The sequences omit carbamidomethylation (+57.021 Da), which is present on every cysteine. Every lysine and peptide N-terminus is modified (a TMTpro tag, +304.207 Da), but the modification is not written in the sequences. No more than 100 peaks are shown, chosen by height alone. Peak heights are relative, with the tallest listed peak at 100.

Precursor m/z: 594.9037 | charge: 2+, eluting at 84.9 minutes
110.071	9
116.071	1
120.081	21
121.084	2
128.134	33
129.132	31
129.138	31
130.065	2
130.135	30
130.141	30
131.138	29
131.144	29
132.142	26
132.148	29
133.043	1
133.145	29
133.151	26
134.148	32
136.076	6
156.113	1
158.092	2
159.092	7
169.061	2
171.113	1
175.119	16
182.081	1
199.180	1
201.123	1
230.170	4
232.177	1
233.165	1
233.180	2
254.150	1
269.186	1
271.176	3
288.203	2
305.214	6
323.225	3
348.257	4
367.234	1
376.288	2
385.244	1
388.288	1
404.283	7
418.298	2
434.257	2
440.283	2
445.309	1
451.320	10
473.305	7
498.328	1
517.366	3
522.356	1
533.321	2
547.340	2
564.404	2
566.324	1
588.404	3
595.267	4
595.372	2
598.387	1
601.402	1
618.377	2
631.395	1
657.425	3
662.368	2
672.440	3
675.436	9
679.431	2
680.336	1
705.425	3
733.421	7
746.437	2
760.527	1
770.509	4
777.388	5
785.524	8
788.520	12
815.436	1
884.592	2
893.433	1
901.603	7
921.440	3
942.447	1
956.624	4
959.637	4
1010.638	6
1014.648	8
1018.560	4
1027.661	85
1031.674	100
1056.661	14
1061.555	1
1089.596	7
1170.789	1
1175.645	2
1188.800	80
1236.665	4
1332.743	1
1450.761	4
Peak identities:
y1 +R 175.119
y2 +I 288.203
y5 +SLI 601.402
y6 +A 672.440
y7 +L 785.524
b1 +V 404.283
b2 +L 517.366
b3 +A 588.404
b4 +S 675.436
b5 +L 788.520
b6 +I 901.603
y1-NH3 158.092
y2-NH3 271.176
b4-H2O 657.425
b5-H2O 770.509
a1 376.288
a5 760.527
precursor 1188.800
intact tag 305.214
reporter 128.134
reporter 129.132
reporter 129.138
reporter 130.135
reporter 130.141
reporter 131.138
reporter 131.144
reporter 132.142
reporter 132.148
reporter 133.145
reporter 133.151
reporter 134.148
Possible sequences:
#1 VLASLIIR - high
Calculated mass: 1187.7926 Da
Matched intensity: 57%
Bonds covered: 7 of 7
Protein match: DNA repair protein RAD50 (Rad50, Q9JIL8)
Order taken from the database: none

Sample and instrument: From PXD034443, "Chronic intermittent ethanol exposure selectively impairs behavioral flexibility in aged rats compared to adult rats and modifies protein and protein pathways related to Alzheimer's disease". The sample derives from Rattus norvegicus. The enzyme used for digestion was trypsin. The mass spectrometer was Q Exactive HF.